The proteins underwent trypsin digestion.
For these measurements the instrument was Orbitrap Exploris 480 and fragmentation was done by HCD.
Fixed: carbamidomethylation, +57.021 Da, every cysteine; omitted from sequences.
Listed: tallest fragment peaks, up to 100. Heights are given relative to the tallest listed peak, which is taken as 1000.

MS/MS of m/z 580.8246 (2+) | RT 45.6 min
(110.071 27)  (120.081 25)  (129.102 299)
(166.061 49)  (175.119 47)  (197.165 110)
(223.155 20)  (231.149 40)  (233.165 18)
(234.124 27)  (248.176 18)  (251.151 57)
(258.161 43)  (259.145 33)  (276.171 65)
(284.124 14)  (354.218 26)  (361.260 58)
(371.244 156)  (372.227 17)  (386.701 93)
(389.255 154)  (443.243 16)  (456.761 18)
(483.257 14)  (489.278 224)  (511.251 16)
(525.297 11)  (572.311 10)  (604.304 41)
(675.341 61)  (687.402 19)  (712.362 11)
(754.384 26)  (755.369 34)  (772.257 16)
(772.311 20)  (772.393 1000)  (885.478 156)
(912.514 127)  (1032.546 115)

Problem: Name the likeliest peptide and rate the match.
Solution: KFIPADGGISR
Confidence: 99%

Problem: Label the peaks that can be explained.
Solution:
175.119  y1
489.278  y5
604.304  y6
675.341  y7
772.393  y8
386.701  y8(2+)
885.478  y9
443.243  y9(2+)
1032.546  y10
276.171  b2
389.255  b3
754.384  y8-18
755.369  y8-17
258.161  b2-18
259.145  b2-17
371.244  b3-18
372.227  b3-17
712.362  b7-17
248.176  a2
361.260  a3
572.311  prec-17(2+)
284.124  internal-PAD
511.251  internal-PADGGI
120.081  F immonium

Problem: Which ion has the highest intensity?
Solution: The ion y8 gives the peak at m/z 772.393; it corresponds to the last 8 residues (PADGGISR), charge 1+.

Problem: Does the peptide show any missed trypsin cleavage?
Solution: 1: after K1.